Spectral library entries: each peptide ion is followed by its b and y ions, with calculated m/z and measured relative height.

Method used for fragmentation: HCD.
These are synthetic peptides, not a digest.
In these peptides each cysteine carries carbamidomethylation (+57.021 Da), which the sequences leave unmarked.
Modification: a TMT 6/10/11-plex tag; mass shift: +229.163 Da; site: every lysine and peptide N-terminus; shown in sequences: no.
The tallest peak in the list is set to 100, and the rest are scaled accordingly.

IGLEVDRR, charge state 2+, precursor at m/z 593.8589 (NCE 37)
```
175.119	100 y1
856.498	54 b6
331.220	30 y2
506.803	24 b7++
642.402	24 b4
1012.599	23 b7
343.254	16 b1
513.360	10 b3
741.471	9 b5
400.276	8 b2
844.464	3 y7
545.315	2 y4
```

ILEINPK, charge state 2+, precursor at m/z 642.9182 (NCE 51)
```
343.254	100 b1
585.381	67 b3
473.328	62 y2
456.338	60 b2
376.276	36 y1
587.371	5 y3
698.465	4 b4
812.508	3 b5
700.456	1 y4
```

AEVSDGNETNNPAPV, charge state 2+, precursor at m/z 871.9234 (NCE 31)
```
215.139	100 y2
1360.618	26 b11
731.377	17 b5
1031.484	14 b8
1528.708	12 b13
529.318	11 b3
383.229	10 y4
902.442	10 b7
1246.575	10 b10
1132.532	8 b9
616.350	6 b4
788.399	5 b6
430.250	4 b2
286.176	2 y3
301.207	2 b1
497.272	2 y5
1457.671	2 b12
```

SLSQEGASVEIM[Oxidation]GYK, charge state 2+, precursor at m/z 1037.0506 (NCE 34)
```
376.276	100 y1
596.361	81 y3
317.202	77 b1
430.286	71 b2
774.419	65 b5
517.318	52 b3
645.377	42 b4
902.478	42 b7
989.510	32 b8
831.441	29 b6
1217.621	29 b10
539.339	26 y2
1088.578	19 b9
743.396	16 y4
856.480	13 y5
985.523	13 y6
1330.705	13 b11
1171.623	6 y8
1299.682	6 y10
```

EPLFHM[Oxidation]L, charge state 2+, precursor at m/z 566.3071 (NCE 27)
```
500.760	100 b6++
427.242	87 b5++
716.418	60 b4
279.137	34 y2
853.477	31 b5
416.196	22 y3
569.350	16 b3
359.213	14 b1
773.401	6 y6
563.265	5 y4
456.266	4 b2
132.102	2 y1
```

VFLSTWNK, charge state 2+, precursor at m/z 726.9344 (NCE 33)
```
329.239	100 b1
476.307	62 b2
676.398	62 y3
864.478	62 y5
1124.630	62 y7
589.391	50 b3
777.471	50 b5
376.276	38 y1
490.319	38 y2
977.562	25 y6
```